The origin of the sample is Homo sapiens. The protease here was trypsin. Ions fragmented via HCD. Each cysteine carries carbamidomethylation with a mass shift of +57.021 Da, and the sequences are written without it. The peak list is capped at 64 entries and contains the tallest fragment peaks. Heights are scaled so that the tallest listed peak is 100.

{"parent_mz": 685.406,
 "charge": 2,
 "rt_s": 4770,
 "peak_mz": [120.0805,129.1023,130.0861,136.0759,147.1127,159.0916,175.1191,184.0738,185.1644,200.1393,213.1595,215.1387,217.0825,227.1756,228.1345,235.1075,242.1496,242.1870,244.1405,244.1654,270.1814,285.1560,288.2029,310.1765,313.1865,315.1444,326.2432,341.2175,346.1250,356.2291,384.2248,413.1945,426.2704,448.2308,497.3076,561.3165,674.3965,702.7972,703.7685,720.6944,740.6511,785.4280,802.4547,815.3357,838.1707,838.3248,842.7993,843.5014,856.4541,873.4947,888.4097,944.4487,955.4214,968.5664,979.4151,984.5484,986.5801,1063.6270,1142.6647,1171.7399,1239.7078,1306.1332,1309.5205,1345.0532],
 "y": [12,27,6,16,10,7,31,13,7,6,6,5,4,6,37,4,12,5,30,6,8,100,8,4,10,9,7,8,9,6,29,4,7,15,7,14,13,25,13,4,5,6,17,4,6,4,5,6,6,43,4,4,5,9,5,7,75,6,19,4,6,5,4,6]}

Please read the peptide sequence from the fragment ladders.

Precursor m/z 685.406 at 2+ works out to 1368.797 Da neutral mass.

Series: y; read from: C-terminus; start: water plus a proton (19.018):
y1 175.1191: +156.1013 = R
y3 448.2308: +273.1117 = tentatively C(+57.02) + L/I, or S + W, order unknown
y4 561.3165: +113.0857 = L/I
y5 674.3965: +113.0800 = L/I
y6 802.4547: +128.0582 = Q
y7 873.4947: +71.0400 = A
y8 986.5801: +113.0854 = L/I
y? 1142.6647: +156.0846 = tentatively R, or G + V, order unknown
From: last y ion; to: whole peptide (MH+); difference: 227.14 = tentatively A + R, or L/I + N, or Q + V, order unknown

b fragments, read from the N-terminus, starting with one proton (1.007):
b2 228.1345: +227.1272 = tentatively A + R, or L/I + N, or Q + V, order unknown
b3 285.1560: +57.0215 = G
b4 384.2248: +99.0688 = V
b5 497.3076: +113.0828 = L/I

Result: {227.1272}GVLAQLL{273.1117}R, incomplete where a mass is shown. Leu and Ile weigh the same, so both are written L.

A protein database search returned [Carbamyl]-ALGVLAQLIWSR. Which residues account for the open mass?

The gap of 227.1272 is [Carbamyl]-AL, calculated 227.127.
The gap of 273.1117 is WS, calculated 273.111.
Calculated mass 1368.788 Da; observed 1368.797 Da.

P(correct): 0.99
Interpreted peaks: 159.0916 -> immonium W, 175.1191 -> y1, 185.1644 -> int VL-CO, 200.1393 -> a2, 213.1595 -> int VL, 227.1756 -> int LI, 228.1345 -> b2, 242.1496 -> int QL, 244.1405 -> y2-H2O, 270.1814 -> int LGV, 285.1560 -> b3, 313.1865 -> int LAQ, 341.2175 -> int GVLA, 356.2291 -> a4, 384.2248 -> b4, 426.2704 -> int LAQL, 448.2308 -> y3, 497.3076 -> b5, 561.3165 -> y4, 674.3965 -> y5, 785.4280 -> y6-NH3, 802.4547 -> y6, 873.4947 -> y7, 968.5664 -> y8-H2O, 986.5801 -> y8, 1142.6647 -> y10